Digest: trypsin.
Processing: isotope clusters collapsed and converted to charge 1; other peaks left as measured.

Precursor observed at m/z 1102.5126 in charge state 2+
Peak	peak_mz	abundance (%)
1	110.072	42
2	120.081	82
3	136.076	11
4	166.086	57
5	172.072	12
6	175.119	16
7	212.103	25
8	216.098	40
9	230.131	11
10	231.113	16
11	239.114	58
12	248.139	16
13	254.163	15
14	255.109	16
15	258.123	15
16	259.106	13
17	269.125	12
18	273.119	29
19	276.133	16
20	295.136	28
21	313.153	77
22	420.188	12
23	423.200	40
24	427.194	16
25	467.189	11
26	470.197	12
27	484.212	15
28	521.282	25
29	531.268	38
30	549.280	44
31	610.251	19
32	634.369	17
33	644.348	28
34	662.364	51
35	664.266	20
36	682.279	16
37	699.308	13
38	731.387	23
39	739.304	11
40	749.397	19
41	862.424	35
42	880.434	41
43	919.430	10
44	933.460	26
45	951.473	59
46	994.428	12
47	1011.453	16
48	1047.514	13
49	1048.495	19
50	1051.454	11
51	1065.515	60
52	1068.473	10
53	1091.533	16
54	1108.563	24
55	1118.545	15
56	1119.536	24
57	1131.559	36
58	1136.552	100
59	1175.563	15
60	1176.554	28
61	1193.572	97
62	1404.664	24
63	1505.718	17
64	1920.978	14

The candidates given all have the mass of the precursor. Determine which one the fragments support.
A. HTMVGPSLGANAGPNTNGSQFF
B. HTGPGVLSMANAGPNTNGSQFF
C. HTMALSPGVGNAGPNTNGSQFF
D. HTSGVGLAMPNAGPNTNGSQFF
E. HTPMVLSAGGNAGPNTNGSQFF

Option B: HTGPGVLSMANAGPNTNGSQFF.

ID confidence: secure
Annotated peaks:
ion	m/z
b12	1136.552
b13	1193.572
imm(F)	120.081
y2	313.153
b11	1065.515
b10	951.473
b2	239.114
y1	166.086
b7	662.364
b6	549.280
imm(H)	110.072
b9	880.434
int(NT)	216.098
y3-18	423.200
b6-18	531.268
b9-18	862.424
int(TNG)	273.119
b13-17	1176.554
b7-18	644.348
b10-18	933.460
a6	521.282
int(PN)	212.103
a12	1108.563
b12-17	1119.536
b15	1404.664
b8-18	731.387
b8	749.397
b11-17	1048.495
a7	634.369
b16	1505.718
int(TNG-18)	255.109
int(PNTN)	427.194
y9	1011.453
int(QF-28)	248.139
int(QF)	276.133
y6-17	682.279
b13-18	1175.563
int(PNTNG)	484.212
b12-18	1118.545
int(NGS)	259.106
y6	699.308
b11-18	1047.514
int(NG)	172.072
int(GSQF)	420.188
int(GPN)	269.125
y9-17	994.428
y10-17	1051.454
y10	1068.473